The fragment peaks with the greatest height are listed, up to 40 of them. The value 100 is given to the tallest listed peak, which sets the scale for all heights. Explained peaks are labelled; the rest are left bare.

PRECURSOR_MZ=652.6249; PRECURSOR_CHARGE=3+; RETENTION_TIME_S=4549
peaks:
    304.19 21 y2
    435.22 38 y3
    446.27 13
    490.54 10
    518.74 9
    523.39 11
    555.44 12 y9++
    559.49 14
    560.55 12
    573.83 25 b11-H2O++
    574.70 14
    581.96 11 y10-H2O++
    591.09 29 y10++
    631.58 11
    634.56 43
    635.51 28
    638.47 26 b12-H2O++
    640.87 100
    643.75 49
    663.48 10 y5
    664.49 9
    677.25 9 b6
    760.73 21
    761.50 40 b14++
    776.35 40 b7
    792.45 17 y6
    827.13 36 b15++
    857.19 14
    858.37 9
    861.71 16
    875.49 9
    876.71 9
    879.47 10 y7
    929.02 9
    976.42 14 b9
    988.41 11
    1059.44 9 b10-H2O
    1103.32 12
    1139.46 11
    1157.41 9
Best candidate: DTLM[Oxidation]EAVAETSEDLMER
Probability: 99%
Could also be: n/a
Mods: oxidation on M4; Molecular formula: C78H130N20O34S2; Calculated mass: 1954.8500 Da; Share of listed intensity explained: 43%; Bond coverage: 9 of 16; Organism: Butyrivibrio fibrisolvens

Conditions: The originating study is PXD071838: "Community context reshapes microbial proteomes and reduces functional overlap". Proteolytic enzyme: trypsin. Note that fragmentation was by CID. Fragment m/z values are accurate only to about 0.5.